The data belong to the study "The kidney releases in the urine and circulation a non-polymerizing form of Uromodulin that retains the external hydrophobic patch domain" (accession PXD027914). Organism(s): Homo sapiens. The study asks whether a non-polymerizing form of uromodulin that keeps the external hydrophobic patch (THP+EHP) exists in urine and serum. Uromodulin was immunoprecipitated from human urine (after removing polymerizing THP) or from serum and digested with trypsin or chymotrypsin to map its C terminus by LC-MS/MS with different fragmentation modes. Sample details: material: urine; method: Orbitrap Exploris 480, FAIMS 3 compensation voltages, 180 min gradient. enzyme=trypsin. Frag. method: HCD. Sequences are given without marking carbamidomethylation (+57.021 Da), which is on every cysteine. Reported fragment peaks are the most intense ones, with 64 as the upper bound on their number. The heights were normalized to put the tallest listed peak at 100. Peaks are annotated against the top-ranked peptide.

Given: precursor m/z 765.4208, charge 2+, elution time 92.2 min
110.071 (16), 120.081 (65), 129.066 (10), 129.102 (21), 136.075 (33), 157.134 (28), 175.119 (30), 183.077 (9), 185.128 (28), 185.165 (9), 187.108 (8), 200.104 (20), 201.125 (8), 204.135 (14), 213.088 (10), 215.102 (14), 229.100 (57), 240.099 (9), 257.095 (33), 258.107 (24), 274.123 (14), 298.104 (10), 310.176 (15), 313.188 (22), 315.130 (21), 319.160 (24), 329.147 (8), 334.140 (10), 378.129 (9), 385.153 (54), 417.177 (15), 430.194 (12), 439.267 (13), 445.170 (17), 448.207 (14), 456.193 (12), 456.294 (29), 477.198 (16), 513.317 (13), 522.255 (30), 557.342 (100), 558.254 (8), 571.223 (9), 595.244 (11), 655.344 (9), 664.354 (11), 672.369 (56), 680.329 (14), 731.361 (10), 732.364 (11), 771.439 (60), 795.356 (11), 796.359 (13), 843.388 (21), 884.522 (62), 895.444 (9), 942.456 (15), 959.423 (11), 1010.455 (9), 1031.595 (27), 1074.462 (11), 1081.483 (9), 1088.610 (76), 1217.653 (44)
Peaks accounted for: y1 +R at 175.119; y4 +PLA at 456.294; y5 +T at 557.342; y6 +D at 672.369; y7 +V at 771.439; y8 +L at 884.522; y9 +F at 1031.595; y10 +G at 1088.610; y11 +E at 1217.653; b2 +LA at 185.128; b3 +Q at 313.188; y4-NH3 at 439.267; y6-NH3 at 655.344; y12-H2O 2+ at 664.354; a2 at 157.134; int(VD-CO) at 187.108; int(AQ) at 200.104; int(VD) at 215.102; int(QE-H2O) at 240.099; int(QE) at 258.107; int(QEG) at 315.130; int(AQE) at 329.147; int(EGF) at 334.140; Imm-F at 120.081
Candidate: LAQEGFLVDTPLAR
Estimated confidence: 0.99
PTMs: none; Mass error: +1.4 ppm; Share of listed intensity explained: 55%; Backbone bonds with an ion: 10 of 13; Protein match: Glutathione hydrolase 6 (GGT6, Q6P531); Observed mass: 1528.827 Da; Termini: one end was not made by the enzyme; Order not shown by the fragments: L1-A2, P11-A13